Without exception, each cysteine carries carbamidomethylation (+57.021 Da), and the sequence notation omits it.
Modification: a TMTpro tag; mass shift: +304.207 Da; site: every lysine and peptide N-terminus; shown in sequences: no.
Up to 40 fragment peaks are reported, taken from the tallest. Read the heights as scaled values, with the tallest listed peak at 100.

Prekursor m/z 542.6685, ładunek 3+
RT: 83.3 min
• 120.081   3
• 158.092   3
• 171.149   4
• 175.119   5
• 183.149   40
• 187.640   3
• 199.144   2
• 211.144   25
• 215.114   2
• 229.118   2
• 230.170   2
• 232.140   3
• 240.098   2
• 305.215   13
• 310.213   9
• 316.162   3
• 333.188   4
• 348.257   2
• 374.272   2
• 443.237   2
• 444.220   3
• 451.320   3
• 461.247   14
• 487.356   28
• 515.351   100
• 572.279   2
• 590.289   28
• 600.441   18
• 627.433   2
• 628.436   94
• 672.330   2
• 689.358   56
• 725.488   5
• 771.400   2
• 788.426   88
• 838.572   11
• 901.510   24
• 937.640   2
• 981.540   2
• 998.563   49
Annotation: 158.092 y1-NH3 | 171.149 internal-VV-CO | 175.119 y1 | 183.149 internal-IP-CO | 199.144 internal-VV | 211.144 internal-IP | 215.114 y2-NH3 | 229.118 internal-VE | 232.140 y2 | 305.215 cleaved tag | 310.213 internal-PIV | 316.162 y3-NH3 | 333.188 y3 | 374.272 a1 | 443.237 y4-H2O | 444.220 y4-NH3 | 461.247 y4 | 487.356 a2 | 515.351 b2 | 572.279 y5-H2O | 590.289 y5 | 600.441 a3 | 628.436 b3 | 672.330 y6-NH3 | 689.358 y6 | 725.488 b4 | 771.400 y7-NH3 | 788.426 y7 | 838.572 b5 | 901.510 y8 | 937.640 b6 | 981.540 y9-NH3 | 998.563 y9
Hits:
* PLIPIVVEQTGR (prob. 99%)
Modified residues: only the fixed ones | Elemental formula: C68[13C]7H129N17[15N]2O20 | Explained intensity: 98% | Taxon: Rattus norvegicus | Neutral mass: 1624.984 Da | Residues the ladder does not order: P1-L2

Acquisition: The sample was obtained from Rattus norvegicus. Conditions of this sample: material: hippocampus; time: young adult (8 weeks old at start); tmt mix: ethanol gavage and water gavage rats; fraction: 15. The digestion used trypsin. Note that the instrument was Q Exactive HF.